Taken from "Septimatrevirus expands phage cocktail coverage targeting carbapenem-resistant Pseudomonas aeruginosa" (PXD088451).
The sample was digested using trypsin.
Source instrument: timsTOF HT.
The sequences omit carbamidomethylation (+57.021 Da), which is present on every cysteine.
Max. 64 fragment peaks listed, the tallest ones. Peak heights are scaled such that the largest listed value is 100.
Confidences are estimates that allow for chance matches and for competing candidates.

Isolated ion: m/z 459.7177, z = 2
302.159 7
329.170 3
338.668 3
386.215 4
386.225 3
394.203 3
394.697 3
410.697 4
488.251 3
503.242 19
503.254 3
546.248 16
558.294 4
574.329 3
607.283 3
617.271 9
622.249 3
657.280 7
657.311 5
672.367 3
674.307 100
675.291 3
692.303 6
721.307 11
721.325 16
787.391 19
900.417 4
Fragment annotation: 302.16 is b3, 386.22 is y3, 394.20 is y7++, 546.25 is y4, 657.28 is y6-NH3, 674.31 is y6, 787.39 is y7
Top candidate: MLGACPNR (99%)
Modifications: only the fixed ones; Formula: C36H63N13O11S2; Calculated mass: 917.4211 Da; Error: -0.3 ppm; Bonds covered: 5 of 7; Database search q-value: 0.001; Observed mass: 917.421 Da; Termini: one end was not made by the enzyme; Residues the ladder does not order: P6-R8